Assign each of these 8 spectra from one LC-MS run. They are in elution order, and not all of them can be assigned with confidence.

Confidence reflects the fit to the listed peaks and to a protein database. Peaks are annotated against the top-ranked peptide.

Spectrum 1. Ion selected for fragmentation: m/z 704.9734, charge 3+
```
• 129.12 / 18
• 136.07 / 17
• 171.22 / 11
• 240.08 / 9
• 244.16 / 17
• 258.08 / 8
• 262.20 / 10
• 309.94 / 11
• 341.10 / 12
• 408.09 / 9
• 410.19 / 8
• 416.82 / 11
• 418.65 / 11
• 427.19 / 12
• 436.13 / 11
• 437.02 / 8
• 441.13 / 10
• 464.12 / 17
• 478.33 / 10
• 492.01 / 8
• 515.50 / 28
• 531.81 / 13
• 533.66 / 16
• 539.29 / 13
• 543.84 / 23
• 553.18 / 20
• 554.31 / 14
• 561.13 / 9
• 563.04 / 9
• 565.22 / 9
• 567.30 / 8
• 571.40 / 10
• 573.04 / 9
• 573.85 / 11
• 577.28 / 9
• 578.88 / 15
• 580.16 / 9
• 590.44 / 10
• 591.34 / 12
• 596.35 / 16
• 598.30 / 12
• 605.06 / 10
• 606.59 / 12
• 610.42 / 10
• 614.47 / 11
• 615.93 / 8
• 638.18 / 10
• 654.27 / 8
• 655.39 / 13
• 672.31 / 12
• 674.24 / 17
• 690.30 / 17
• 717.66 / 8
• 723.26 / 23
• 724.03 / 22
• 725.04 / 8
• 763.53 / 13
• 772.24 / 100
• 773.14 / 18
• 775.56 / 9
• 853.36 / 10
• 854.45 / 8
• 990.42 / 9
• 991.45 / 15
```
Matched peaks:
y(2)	262.20
y(5)	690.30
y(6)	853.36
y(7)	990.42
y(9)^2	610.42
y(11)^2	723.26
y(12)^2	772.24
y(2)-H2O	244.16
immonium Y	136.07
Rank 1: S[Phospho]TTSLPPENDHYYQHSR selected as M+1 45% / ST[Phospho]TSLPPENDHYYQHSR selected as M+1 25% / STTS[Phospho]LPPENDHYYQHSR selected as M+1 10% / STT[Phospho]SLPPENDHYYQHSR selected as M+1 5%
The peaks do not settle the modification site.
Species: Saccharomyces cerevisiae

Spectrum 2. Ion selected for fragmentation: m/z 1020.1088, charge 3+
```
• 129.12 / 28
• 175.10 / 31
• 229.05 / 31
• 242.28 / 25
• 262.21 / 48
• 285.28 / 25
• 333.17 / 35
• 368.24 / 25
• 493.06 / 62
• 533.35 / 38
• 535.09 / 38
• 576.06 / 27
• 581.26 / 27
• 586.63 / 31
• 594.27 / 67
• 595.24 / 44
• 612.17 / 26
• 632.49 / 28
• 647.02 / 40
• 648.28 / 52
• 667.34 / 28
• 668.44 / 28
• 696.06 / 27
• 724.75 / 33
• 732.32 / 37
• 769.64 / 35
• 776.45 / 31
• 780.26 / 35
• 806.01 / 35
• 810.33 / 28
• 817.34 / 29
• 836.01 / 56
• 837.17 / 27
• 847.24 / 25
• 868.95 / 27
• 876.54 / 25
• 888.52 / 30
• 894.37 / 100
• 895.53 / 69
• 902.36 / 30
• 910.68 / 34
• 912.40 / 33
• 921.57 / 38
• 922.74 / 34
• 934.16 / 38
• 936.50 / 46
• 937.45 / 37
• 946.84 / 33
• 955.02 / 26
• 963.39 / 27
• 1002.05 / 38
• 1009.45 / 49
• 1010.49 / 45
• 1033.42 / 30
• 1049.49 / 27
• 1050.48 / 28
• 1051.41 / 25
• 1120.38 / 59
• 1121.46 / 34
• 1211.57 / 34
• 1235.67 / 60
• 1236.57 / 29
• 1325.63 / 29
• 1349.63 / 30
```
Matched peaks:
y(2)	262.21
y(3)	333.17
y(4)	493.06
y(5)	594.27
y(7)	780.26
y(9)	894.37
y(10)	1009.45
y(13)	1325.63
y(18)^2	912.40
b(6)	776.45
b(7)	936.50
b(8)	1049.49
b(9)	1120.38
b(10)	1235.67
b(11)	1349.63
y(1)-H2O	129.12
y(9) 13C	895.53
b(9) 13C	1121.46
b(10) 13C	1236.57
Rank 1: IFRDDEC[Carbamidomethyl]LADNNNGVDSNN[Deamidated]GGSVTC[Carbamidomethyl]ADK 90%
Molecular formula: C120H188N38O52S2
Bond coverage: 14 of 27
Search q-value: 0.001
Species: Saccharomyces cerevisiae

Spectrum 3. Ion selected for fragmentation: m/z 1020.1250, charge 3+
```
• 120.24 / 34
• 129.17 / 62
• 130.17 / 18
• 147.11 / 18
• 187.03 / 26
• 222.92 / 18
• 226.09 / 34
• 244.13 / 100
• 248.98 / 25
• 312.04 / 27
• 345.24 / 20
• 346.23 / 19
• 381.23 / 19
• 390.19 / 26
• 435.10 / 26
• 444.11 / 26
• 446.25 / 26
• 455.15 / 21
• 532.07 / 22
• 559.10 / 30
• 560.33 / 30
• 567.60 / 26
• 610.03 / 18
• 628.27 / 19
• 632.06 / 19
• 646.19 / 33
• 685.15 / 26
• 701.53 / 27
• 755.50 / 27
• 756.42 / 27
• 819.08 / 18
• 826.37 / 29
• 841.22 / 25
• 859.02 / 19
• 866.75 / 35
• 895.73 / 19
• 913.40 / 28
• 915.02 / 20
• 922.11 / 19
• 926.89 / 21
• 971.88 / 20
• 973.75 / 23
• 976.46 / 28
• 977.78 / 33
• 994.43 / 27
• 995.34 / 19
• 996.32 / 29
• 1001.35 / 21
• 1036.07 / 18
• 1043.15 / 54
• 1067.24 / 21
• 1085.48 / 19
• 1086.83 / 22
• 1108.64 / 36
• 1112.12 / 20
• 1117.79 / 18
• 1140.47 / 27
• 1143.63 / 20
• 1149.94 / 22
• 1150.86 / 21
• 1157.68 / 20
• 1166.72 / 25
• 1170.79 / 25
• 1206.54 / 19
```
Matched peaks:
y(1)	147.11
y(2)	244.13
y(3)	345.24
y(4)	446.25
y(7)	755.50
y(18)^2	1043.15
y(20)^2	1149.94
b(2)	187.03
b(4)	435.10
y(2)-H2O	226.09
y(22)-H3PO4^2	1206.54
b(6)-NH3	646.19
b(20)-H2O^2	1143.63
immonium F	120.24
Rank 1: ADFTNNPVN[Deamidated]GYNESDHGRM[Oxidation]S[Phospho]PVLTTPK 80% / ADFTNNPVNGYN[Deamidated]ESDHGRM[Oxidation]S[Phospho]PVLTTPK 5%
Species: Saccharomyces cerevisiae

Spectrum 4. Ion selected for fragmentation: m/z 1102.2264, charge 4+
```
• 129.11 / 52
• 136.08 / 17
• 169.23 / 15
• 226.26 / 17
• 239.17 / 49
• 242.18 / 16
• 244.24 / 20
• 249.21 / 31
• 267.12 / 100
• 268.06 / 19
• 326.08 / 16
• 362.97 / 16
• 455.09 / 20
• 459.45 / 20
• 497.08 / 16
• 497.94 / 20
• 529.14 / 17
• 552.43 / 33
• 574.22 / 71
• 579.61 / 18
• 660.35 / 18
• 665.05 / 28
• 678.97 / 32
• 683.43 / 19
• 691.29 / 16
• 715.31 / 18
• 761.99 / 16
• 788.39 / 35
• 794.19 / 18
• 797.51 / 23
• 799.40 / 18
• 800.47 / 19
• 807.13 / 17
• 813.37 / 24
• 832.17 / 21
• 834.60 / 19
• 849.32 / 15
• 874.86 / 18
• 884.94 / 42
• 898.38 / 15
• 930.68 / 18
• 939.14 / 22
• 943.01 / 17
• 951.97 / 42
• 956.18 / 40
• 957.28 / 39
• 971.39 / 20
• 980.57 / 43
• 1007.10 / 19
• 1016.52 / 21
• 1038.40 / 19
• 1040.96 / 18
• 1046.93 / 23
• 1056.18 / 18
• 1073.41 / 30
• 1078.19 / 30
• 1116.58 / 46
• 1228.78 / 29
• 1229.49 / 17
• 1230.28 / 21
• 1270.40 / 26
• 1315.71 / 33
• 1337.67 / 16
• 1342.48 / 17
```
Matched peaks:
y(5)	574.22
y(9)	1016.52
y(11)	1228.78
b(2)	267.12
b(14)^2	898.38
y(1)-H2O	129.11
b(14)-H3PO4^2	849.32
a(2) or y(4)^2	239.17
b(6)-H3PO4^2 or y(3)	362.97
y(22)^3 or a(6)	794.19
y(18)^2 or b(15)^2	956.18
immonium Y	136.08
Rank 1: HEPYS[Phospho]QRFGS[Phospho]DTDDDDIDLKPVEGGKDPDNQSLPNSEK selected as M+1 25% / HEPY[Phospho]SQRFGS[Phospho]DTDDDDIDLKPVEGGKDPDNQSLPNSEK selected as M+1 15% / HEPY[Phospho]S[Phospho]QRFGSDTDDDDIDLKPVEGGKDPDNQSLPNSEK selected as M+1 15% / HEPYS[Phospho]QRFGSDT[Phospho]DDDDIDLKPVEGGKDPDNQSLPNSEK selected as M+1 10%
The peaks do not settle the modification site.

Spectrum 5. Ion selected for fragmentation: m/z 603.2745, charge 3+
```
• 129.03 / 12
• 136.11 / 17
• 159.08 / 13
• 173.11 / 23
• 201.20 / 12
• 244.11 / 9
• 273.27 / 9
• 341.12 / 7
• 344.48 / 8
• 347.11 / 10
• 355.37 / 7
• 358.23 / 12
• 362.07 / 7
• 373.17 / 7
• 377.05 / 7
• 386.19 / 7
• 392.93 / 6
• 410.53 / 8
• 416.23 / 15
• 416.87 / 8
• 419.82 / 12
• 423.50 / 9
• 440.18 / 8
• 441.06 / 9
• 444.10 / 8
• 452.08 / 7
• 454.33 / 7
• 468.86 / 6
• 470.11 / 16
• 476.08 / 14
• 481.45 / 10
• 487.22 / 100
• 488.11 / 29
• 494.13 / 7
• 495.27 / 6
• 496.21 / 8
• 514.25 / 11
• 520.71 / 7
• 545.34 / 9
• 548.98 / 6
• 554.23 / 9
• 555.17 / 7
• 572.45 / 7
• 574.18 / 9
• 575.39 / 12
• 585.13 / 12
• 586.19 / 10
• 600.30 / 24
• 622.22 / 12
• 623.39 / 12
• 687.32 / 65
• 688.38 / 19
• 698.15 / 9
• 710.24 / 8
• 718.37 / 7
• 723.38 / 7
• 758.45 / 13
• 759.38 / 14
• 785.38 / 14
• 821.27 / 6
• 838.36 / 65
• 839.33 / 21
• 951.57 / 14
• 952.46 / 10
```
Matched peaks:
y(3)	347.11
y(4)	514.25
y(5)	585.13
y(6)	698.15
y(7)	785.38
b(3)	358.23
b(5)	622.22
b(6)	723.38
b(7)	838.36
b(8)	951.57
b(14)^2	759.38
y(4)-H3PO4	416.23
y(4)-H2O	496.21
y(5)-H3PO4	487.22
y(6)-H3PO4	600.30
y(7)-H3PO4	687.32
y(8)-H3PO4	758.45
b(7)-NH3	821.27
b(14)-H3PO4^2	710.24
b(7)^2 or y(8)-H2O^2	419.82
immonium Y	136.11
y(5)-H3PO4 13C	488.11
y(7)-H3PO4 13C	688.38
b(7) 13C	839.33
b(8) 13C	952.46
Rank 1: KNDTYTDLASIAS[Phospho]GRD selected as M+1 99%
Molecular formula: C71H116N21O32P
Bond coverage: 11 of 15
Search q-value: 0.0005
Species: Saccharomyces cerevisiae

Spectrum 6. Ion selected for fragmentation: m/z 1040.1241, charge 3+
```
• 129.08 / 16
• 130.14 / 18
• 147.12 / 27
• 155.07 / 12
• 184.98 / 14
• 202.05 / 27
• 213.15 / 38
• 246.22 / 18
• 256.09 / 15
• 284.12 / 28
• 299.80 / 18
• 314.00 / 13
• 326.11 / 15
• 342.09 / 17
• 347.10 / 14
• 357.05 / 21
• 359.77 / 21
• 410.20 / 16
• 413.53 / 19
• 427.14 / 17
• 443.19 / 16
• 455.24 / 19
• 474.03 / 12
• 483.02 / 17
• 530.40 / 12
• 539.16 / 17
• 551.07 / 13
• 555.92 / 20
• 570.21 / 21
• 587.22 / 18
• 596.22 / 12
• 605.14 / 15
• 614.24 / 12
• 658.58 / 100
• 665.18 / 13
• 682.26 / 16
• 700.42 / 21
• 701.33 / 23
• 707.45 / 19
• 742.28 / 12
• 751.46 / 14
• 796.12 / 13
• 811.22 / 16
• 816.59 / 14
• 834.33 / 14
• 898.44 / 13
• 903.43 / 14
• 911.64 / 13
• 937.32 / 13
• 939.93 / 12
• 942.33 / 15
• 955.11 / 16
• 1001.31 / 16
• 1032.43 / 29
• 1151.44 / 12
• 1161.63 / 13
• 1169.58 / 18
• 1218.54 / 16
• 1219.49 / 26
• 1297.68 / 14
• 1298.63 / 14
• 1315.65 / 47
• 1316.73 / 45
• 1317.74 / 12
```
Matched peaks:
y(1)	147.12
y(2)	246.22
y(3)	347.10
y(7)	834.33
y(8)	1001.31
y(12)^2	707.45
b(2)	202.05
y(1)-H2O	129.08
y(1)-NH3	130.14
y(8)-H3PO4	903.43
y(9)-H3PO4	1032.43
y(11)-H3PO4	1218.54
y(12)-H3PO4	1315.65
b(5)-H2O	443.19
b(8)-NH3	701.33
b(7)-H2O or y(5)-H2O	587.22
y(12)-H3PO4^2 or y(11)^2	658.58
b(15)-H2O^2 or b(8)-H2O	700.42
y(10)-H3PO4 or a(13)	1161.63
y(12)-H3PO4 13C	1316.73
Rank 1: NSSATGSIGSETPDLEGTPGEES[Phospho]TQEETVK selected as M+1 55% / NSSATGSIGSETPDLEGTPGEESTQEET[Phospho]VK selected as M+1 20% / NSSATGSIGSETPDLEGTPGEEST[Phospho]QEETVK selected as M+1 10%
The peaks do not settle the modification site.
Species: Saccharomyces cerevisiae

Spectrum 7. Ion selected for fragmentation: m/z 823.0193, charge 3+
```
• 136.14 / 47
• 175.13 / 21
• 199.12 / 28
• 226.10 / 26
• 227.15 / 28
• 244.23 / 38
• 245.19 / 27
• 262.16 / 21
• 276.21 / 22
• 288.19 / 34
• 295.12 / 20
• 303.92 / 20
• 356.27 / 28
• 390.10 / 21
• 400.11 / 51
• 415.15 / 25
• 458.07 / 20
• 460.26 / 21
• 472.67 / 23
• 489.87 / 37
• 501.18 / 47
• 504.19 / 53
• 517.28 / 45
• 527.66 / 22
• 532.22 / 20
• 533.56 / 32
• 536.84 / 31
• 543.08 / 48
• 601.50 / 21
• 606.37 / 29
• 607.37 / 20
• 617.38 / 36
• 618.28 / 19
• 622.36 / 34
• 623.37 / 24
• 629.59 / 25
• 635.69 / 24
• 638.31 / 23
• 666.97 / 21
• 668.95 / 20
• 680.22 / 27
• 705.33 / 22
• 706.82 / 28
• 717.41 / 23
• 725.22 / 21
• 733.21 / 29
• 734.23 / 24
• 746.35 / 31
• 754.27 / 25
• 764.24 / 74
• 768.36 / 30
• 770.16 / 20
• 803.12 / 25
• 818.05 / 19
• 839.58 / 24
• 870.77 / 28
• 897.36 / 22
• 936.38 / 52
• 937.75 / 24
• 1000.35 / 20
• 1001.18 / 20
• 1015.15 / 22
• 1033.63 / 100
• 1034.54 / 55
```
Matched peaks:
y(2)	262.16
y(3)	390.10
y(4)	504.19
y(5)	617.38
y(6)	764.24
y(8)	936.38
y(9)	1033.63
b(14)^2	717.41
y(1) or b(2)	175.13
b(11)-H2O^2 or y(9)^2	517.28
y(5) 13C	618.28
y(9) 13C	1034.54
Rank 1: SSFSGASSNEPTNS[Phospho]PGDFLNQSR selected as M+1 40% / SSFSGASSNEPT[Phospho]NSPGDFLNQSR selected as M+1 15% / S[Phospho]SFSGASSNEPTNSPGDFLNQSR selected as M+1 10% / SSFSGASS[Phospho]NEPTNSPGDFLNQSR selected as M+1 10%
The peaks do not settle the modification site.

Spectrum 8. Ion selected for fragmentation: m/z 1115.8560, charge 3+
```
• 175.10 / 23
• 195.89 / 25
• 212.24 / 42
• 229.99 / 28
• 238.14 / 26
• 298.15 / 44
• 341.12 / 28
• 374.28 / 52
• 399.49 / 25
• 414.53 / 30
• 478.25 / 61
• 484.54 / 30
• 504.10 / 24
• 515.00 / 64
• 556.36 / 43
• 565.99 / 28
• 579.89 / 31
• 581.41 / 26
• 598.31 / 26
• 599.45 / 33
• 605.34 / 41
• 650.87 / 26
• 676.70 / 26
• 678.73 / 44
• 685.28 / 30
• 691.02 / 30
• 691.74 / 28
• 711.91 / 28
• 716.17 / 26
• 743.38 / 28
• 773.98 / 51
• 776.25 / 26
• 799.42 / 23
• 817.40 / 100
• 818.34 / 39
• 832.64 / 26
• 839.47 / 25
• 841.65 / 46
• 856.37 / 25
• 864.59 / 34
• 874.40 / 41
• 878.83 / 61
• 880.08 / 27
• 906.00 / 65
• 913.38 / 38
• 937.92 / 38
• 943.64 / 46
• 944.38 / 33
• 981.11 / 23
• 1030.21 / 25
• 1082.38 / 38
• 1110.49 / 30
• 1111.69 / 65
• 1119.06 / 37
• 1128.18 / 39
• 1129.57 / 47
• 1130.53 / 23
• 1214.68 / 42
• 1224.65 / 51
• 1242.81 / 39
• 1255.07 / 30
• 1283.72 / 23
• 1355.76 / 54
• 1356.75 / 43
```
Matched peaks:
y(1)	175.10
y(3)	374.28
y(8)	817.40
y(16)^2	841.65
b(3)	341.12
b(4)	478.25
b(8)	874.40
b(10)^2	515.00
b(11)	1129.57
b(12)	1242.81
b(13)	1355.76
b(16)^2	832.64
y(8)-H2O	799.42
b(8)-H2O	856.37
b(12)-H2O	1224.65
y(8) 13C	818.34
b(11) 13C	1130.53
b(13) 13C	1356.75
Rank 1: LNLHPTPTPGTIIPNPDSS[Phospho]PSSGS[Phospho]PTSSAAQR selected as M+1 70% / LNLHPTPTPGTIIPNPDS[Phospho]SPSSGS[Phospho]PTSSAAQR selected as M+1 10% / LNLHPTPTPGTIIPNPDSSPSS[Phospho]GS[Phospho]PTSSAAQR selected as M+1 5%
The peaks do not settle the modification site.
Species: Saccharomyces cerevisiae

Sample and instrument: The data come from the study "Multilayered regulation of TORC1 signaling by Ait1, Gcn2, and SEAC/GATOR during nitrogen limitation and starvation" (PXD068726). Sample from Saccharomyces cerevisiae. Cleaved with trypsin. Data acquired on Orbitrap Fusion Lumos. Expect fragment mass errors of up to 0.5 m/z.